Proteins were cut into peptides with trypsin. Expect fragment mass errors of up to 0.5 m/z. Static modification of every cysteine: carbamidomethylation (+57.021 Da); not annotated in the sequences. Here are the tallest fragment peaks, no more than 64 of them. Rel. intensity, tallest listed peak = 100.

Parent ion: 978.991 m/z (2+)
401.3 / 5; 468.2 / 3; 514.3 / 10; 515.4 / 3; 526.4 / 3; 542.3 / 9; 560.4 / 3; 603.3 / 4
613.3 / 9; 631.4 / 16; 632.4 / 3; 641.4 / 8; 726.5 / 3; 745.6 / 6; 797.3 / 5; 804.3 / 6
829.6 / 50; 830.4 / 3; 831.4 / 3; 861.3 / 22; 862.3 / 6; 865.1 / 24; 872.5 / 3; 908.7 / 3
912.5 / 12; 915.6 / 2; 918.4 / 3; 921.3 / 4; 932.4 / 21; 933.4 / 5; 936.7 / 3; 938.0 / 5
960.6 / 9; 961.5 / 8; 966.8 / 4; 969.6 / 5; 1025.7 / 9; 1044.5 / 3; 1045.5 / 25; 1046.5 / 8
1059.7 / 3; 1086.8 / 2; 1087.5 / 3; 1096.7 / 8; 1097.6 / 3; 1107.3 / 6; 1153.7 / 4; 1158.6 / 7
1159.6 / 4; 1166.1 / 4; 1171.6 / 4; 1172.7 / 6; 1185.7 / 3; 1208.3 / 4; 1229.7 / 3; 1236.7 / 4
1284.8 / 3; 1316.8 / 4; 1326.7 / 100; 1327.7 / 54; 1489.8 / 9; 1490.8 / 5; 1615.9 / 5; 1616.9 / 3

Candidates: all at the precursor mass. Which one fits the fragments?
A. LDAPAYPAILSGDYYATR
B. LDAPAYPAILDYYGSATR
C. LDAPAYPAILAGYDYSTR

C (LDAPAYPAILAGYDYSTR).

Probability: 99%
Peak labels:
b5: 468.2
y9-H2O^2: 514.3
y4: 526.4
a6: 603.3
b6-H2O: 613.3
b6: 631.4
b6+i: 632.4
y5: 641.4
y13^2: 745.6
y6: 804.3
y15^2: 829.6
y7: 861.3
y7+i: 862.3
y16^2: 865.1
b9: 912.5
y8: 932.4
y8+i: 933.4
b10: 1025.7
y9: 1045.5
y9+i: 1046.5
b11: 1096.7
b11+i: 1097.6
b12: 1153.7
y10: 1158.6
y10+i: 1159.6
y11: 1229.7
b13: 1316.8
y12: 1326.7
y12+i: 1327.7
y13: 1489.8
y13+i: 1490.8